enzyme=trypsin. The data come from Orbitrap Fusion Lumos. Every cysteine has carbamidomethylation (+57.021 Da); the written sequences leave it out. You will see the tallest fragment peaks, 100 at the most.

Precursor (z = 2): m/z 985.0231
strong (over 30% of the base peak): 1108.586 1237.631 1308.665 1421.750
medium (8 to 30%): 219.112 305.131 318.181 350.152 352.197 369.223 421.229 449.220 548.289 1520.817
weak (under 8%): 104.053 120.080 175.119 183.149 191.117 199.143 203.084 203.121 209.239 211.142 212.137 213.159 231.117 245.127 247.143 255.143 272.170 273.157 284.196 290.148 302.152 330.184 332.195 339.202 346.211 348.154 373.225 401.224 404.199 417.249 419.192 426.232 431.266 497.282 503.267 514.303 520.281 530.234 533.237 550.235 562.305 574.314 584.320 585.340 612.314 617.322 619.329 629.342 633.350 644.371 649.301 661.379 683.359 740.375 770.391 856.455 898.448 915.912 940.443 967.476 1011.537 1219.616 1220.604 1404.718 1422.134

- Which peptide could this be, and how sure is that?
  FAMVVIAEPLQSWQPPR - firm, 99%

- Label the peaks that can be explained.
  y1+ (175.119), y2+ (272.170), y3+ (369.223), y4+ (497.282), y5+ (683.359), y6+ (770.391), y7+ (898.448), y8+ (1011.537), y9+ (1108.586), y10+ (1237.631), y11+ (1308.665), y12+ (1421.750), y13+ (1520.817), b2+ (219.112), b3+ (350.152), b4+ (449.220), b5+ (548.289), b6+ (661.379), y2-NH3+ (255.143), y3-NH3+ (352.197), y10-H2O+ (1219.616), y10-NH3+ (1220.604), y12-NH3+ (1404.718), a2+ (191.117), a4+ (421.229), internal PL-CO (183.149), internal VV (199.143), internal AM (203.084), internal MV-CO (203.121), internal PL (211.142), internal VI (213.159), internal MV (231.117), internal VIA (284.196), internal AMV (302.152), internal MVV (330.184), internal PLQ (339.202), internal PLQS (426.232), internal QSWQ (530.234), internal PLQSW (612.314), internal PLQSWQ (740.375), immonium M (104.053), immonium F (120.080)